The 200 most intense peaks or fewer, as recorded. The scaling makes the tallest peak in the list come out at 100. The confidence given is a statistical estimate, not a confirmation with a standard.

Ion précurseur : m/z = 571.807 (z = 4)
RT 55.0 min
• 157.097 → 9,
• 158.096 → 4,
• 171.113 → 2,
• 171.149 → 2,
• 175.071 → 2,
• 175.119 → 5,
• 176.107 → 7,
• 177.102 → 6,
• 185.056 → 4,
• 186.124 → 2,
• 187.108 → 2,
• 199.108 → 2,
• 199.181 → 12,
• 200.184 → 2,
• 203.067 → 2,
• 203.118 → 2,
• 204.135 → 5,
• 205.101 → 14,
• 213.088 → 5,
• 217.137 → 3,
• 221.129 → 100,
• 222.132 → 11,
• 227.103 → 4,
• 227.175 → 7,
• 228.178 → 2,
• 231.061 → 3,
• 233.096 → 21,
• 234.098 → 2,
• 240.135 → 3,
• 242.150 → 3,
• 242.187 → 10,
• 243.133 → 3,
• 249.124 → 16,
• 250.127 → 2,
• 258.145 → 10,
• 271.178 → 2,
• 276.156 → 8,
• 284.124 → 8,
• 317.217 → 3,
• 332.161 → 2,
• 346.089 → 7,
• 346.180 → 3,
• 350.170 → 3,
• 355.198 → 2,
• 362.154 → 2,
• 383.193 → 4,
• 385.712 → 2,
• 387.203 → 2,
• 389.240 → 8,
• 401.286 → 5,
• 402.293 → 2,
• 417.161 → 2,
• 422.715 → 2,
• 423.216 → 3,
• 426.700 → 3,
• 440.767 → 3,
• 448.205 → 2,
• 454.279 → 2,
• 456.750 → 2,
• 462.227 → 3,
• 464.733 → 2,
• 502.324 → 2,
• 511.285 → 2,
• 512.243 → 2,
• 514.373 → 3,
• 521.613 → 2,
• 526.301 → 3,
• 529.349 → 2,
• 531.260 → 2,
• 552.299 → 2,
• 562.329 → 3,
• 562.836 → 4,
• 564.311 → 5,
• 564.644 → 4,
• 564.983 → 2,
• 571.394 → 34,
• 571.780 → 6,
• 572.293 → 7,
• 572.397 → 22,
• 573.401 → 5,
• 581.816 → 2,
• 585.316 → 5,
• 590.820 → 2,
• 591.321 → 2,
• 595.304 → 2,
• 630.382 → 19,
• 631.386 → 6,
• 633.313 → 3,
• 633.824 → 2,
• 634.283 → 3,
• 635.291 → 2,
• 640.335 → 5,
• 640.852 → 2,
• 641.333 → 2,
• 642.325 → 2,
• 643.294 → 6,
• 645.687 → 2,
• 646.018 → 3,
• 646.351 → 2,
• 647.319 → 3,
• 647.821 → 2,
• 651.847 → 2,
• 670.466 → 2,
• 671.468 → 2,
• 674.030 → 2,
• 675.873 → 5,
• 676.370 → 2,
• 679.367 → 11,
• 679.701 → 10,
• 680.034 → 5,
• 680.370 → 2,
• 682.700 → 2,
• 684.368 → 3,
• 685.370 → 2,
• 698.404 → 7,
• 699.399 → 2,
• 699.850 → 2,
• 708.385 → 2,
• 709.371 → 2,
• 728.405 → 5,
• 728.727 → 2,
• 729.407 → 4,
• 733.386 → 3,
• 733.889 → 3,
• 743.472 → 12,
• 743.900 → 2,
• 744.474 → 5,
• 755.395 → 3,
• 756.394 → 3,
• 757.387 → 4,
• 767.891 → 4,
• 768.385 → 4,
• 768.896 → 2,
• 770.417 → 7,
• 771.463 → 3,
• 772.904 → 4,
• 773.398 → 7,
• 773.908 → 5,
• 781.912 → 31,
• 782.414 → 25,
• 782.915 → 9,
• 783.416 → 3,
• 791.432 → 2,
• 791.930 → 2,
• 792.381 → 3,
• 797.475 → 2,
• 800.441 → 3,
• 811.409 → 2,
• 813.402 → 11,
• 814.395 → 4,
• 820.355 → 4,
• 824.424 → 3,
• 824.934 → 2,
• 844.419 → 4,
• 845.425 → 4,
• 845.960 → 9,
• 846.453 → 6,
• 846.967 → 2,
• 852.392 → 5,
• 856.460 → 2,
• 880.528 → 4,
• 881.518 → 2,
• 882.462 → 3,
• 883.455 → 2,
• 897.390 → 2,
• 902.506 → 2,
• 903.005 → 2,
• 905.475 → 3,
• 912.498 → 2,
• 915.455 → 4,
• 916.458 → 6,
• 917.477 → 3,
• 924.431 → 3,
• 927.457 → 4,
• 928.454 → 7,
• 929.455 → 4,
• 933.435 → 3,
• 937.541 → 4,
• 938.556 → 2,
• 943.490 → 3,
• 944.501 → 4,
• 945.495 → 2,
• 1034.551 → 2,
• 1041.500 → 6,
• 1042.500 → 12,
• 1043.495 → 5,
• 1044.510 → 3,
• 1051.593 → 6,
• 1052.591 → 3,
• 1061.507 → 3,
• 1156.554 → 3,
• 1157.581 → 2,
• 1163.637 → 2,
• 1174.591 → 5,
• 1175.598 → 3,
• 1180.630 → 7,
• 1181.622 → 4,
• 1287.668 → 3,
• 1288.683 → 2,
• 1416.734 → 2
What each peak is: internal-AV at 171.113; internal-TM-CO at 205.101; internal-PD at 213.088; a(2) at 221.129; a(2) isotope at 222.132; internal-TM at 233.096; internal-TM isotope at 234.098; internal-IGA at 242.150; internal-IK at 242.187; internal-LE at 243.133; b(2) at 249.124; b(2) isotope at 250.127; y(2)-H2O at 258.145; y(2) at 276.156; internal-PDA at 284.124; b(3)-H2O at 332.161; internal-TMI at 346.180; b(3) at 350.170; internal-PDAV at 383.193; y(3) at 389.240; y(8) 2+ at 440.767; y(4) at 502.324; y(15) 3+ at 521.613; y(10) 2+ at 526.301; y(16) 3+ at 564.311; y(16) 3+ isotope at 564.644; y(16) 3+ 2nd isotope at 564.983; y(11)-H2O 2+ at 581.816; y(11) 2+ at 590.820; y(11) 2+ isotope at 591.321; y(6) at 630.382; y(6) isotope at 631.386; y(18) 3+ at 645.687; y(18) 3+ isotope at 646.018; y(18) 3+ 2nd isotope at 646.351; y(13) 2+ at 675.873; y(13) 2+ isotope at 676.370; y(19) 3+ at 679.367; y(19) 3+ isotope at 679.701; y(19) 3+ 2nd isotope at 680.034; y(19) 3+ 3rd isotope at 680.370; y(14) 2+ at 733.386; y(14) 2+ isotope at 733.889; y(7) at 743.472; y(7) isotope at 744.474; y(15)-H2O 2+ at 772.904; y(15)-NH3 2+ at 773.398; y(15) 2+ at 781.912; y(15) 2+ isotope at 782.414; y(15) 2+ 2nd isotope at 782.915; y(15) 2+ 3rd isotope at 783.416; y(16) 2+ at 845.960; y(16) 2+ isotope at 846.453; y(8) at 880.528; y(17) 2+ at 902.506; y(17) 2+ isotope at 903.005; b(8)-H2O at 916.458; y(9) at 937.541; y(10) at 1051.593; y(10) isotope at 1052.591; y(11) at 1180.630
Match: TFTMIKPDAVENGHIGAILEK, probability 99%
Modified residues: none
Monoisotopic mass: 2283.1933 Da
Intensity explained: 49%
Cleavages seen: 16 of 20
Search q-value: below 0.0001
Residues whose order the peaks leave open: T1-F2, A9-V10, G16-A17, E20-K21
Probably mixed in: ILDRGEAGDNVGILLR [z=3] - y(1) at 175.119; b(2) at 227.175; y(3) at 401.286; y(4) at 514.373; y(5) at 571.394; y(6) at 670.466; b(6) at 684.368; b(9) at 927.457; b(10) at 1041.500

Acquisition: Taxonomy: Maribacter sp. MAR_2009_72. Cells pelleted, bead-beating lysis, short SDS-PAGE run, in-gel trypsin digestion, C18 desalting; EASY-nLC 1200 with self-packed C18 column, 85 min gradient, Q Exactive HF data-dependent top 15 acquisition, label-free quantification. The sample: strain: MAR_2009_72 (DSM 29384); material: cells; medium: HaHa_100V with 0.3 g/L casamino acids; treatment: galactose; dose: 2 g/L; time: harvest at OD600 0.25. The peptides result from digestion with trypsin. Instrument = Q Exactive HF; fragmentation = HCD.